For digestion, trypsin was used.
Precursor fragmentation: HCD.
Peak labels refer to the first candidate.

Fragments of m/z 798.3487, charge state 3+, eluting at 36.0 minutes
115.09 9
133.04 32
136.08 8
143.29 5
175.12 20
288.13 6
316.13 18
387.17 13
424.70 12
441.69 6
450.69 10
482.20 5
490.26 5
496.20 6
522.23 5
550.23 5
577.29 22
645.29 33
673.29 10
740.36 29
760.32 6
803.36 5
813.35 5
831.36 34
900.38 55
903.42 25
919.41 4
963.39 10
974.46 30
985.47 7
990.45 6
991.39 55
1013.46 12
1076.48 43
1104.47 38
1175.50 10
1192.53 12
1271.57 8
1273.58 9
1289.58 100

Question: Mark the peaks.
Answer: 133.04 is Imm-C(cam), 136.08 is Imm-Y, 175.12 is y1, 288.13 is int PW(diox)-CO, 316.13 is int PW(diox), 387.17 is int PW(diox)A, 490.26 is y4, 496.20 is b10 2+, 550.23 is int PW(diox)AY, 577.29 is y5, 645.29 is y10 2+, 673.29 is b7, 740.36 is y6, 760.32 is b8, 803.36 is a9, 813.35 is b9-H2O, 831.36 is b9, 903.42 is y7, 963.39 is a10, 974.46 is y8, 991.39 is b10, 1076.48 is a11, 1104.47 is b11, 1175.50 is y9-NH3, 1192.53 is y9, 1271.57 is y10-H2O, 1289.58 is y10

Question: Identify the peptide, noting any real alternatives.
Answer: SGAGREDSAC(cam)IPW(diox)AYYSTVDR (90%)

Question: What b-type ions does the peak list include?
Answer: b7, b8, b9, b10 and b11.